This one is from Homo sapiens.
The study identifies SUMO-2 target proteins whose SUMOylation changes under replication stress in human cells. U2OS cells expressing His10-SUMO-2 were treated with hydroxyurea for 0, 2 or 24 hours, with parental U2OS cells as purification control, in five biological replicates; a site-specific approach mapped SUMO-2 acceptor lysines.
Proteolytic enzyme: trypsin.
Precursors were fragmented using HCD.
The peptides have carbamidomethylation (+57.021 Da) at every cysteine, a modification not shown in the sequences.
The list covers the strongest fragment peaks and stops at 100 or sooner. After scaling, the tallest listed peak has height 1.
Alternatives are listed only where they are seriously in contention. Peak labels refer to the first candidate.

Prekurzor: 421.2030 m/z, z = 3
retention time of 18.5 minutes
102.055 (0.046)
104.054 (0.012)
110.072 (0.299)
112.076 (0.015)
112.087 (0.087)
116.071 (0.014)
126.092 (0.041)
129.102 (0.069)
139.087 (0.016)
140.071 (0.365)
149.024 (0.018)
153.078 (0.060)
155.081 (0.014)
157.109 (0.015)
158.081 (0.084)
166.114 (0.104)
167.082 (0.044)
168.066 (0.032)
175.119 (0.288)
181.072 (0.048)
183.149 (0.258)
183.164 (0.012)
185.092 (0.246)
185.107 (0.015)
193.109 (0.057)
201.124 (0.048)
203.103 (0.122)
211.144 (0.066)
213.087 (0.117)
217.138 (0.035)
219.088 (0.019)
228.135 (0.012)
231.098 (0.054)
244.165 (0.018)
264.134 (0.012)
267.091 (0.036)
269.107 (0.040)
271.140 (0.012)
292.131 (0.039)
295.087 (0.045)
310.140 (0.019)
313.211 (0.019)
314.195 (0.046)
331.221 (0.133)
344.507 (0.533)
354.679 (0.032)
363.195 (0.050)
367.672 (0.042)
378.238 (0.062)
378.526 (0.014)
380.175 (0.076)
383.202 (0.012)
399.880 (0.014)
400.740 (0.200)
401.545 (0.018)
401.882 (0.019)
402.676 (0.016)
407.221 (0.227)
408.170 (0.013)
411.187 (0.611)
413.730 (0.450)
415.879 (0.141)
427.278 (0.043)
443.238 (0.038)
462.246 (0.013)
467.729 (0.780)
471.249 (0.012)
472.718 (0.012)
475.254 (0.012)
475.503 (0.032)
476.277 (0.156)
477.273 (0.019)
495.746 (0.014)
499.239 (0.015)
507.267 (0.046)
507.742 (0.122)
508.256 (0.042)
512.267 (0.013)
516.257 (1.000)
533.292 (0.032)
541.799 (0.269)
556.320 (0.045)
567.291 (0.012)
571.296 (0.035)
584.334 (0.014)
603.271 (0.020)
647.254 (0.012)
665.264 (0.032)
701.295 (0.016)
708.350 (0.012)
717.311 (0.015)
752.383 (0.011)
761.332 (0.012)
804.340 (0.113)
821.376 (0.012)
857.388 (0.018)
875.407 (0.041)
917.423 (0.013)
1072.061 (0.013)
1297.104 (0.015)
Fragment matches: 102.055 a1, 112.087 immonium R-17, 157.109 y1-18, 166.114 y2(2+), 175.119 y1, 183.149 internal-PL-28, 201.124 internal-LS, 203.103 a2, 211.144 internal-PL, 213.087 b2-18, 231.098 b2, 310.140 b3-18, 313.211 y2-18, 314.195 y2-17, 331.221 y2, 344.507 y8(3+), 367.672 y5(2+), 402.676 y6-17(2+), 411.187 y6(2+), 443.238 y3-17, 467.729 y7(2+), 507.742 y8-17(2+), 516.257 y8(2+), 603.271 y4-17, 701.295 internal-PLSNCE, 717.311 y5-17, 804.340 y6-17, 821.376 y6, 917.423 y7-17
Peptide candidates:
- ETPLSNCERR: 99%
Mods: only the fixed ones | Formula: C49H84N18O19S | Bonds covered: 6 of 9 | Protein match: Exosome complex component RRP45 (EXOSC9, Q06265) | Location: 3-12 | Observed mass: 1260.587 Da | Order not fixed by the main ion series: E1-T2, N6-E8